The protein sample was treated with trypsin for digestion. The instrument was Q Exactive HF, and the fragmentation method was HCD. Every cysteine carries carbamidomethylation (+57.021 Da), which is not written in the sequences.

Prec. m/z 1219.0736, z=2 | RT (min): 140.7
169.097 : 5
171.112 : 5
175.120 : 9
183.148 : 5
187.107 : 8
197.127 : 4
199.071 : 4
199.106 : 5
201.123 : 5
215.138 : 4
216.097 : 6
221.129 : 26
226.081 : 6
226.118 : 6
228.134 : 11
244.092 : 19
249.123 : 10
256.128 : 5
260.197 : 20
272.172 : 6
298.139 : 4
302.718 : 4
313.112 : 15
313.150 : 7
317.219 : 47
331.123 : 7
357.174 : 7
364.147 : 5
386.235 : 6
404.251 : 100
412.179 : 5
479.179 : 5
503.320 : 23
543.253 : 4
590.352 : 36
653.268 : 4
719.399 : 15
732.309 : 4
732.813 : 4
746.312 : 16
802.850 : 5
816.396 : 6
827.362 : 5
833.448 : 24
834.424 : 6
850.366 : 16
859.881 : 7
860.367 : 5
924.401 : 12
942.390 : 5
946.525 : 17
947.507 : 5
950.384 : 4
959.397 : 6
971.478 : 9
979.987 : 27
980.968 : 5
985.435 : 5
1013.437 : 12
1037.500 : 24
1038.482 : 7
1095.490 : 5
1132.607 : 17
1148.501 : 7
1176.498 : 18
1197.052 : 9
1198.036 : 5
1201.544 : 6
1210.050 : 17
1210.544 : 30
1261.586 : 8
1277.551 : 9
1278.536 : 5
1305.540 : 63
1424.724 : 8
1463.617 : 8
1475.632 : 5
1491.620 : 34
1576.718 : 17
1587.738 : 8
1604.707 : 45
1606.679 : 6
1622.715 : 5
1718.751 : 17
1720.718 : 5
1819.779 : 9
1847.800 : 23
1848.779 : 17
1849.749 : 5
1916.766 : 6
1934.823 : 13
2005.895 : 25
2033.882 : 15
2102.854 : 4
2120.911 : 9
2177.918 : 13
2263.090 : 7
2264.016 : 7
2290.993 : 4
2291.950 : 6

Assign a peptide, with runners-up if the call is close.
{"TFDDQSRYYEWLNESVSGIK": "99%"}

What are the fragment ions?
260.197 (y2 +IK); 317.219 (y3 +G); 404.251 (y4 +S); 503.320 (y5 +V); 590.352 (y6 +S); 719.399 (y7 +E); 833.448 (y8 +N); 946.525 (y9 +L); 1132.607 (y10 +W); 1424.724 (y12 +YE); 979.987 (y16++); 1037.500 (y17++ +D); 249.123 (b2 +TF); 364.147 (b3 +D); 479.179 (b4 +D); 850.366 (b7 +QSR); 1013.437 (b8 +Y); 1176.498 (b9 +Y); 1305.540 (b10 +E); 653.268 (b10++); 1491.620 (b11 +W); 746.312 (b11++); 1604.707 (b12 +L); 802.850 (b12++); 1718.751 (b13 +N); 859.881 (b13++); 1847.800 (b14 +E); 924.401 (b14++); 1934.823 (b15 +S); 2033.882 (b16 +V); 2120.911 (b17 +S); 2177.918 (b18 +G); 2290.993 (b19 +I); 386.235 (y4-H2O); 971.478 (y16-NH3++); 959.397 (b15-NH3++); 221.129 (a2); 985.435 (a8); 1148.501 (a9); 1277.551 (a10); 1463.617 (a11); 1576.718 (a12); 2005.895 (a16); 1210.050 (prec-H2O++); 1210.544 (prec-NH3++); 169.097 (internal SV-H2O); 171.112 (internal GI); 187.107 (internal SV); 216.097 (internal QS); 228.134 (internal LN); 244.092 (internal DQ); 331.123 (internal DQS)

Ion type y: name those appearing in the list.
y2, y3, y4, y5, y6, y7, y8, y9, y10, y12, y16 and y17.

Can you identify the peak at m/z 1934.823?
m/z 1934.823 is due to b15, that is, the first 15 residues (TFDDQSRYYEWLNES), charge 1+.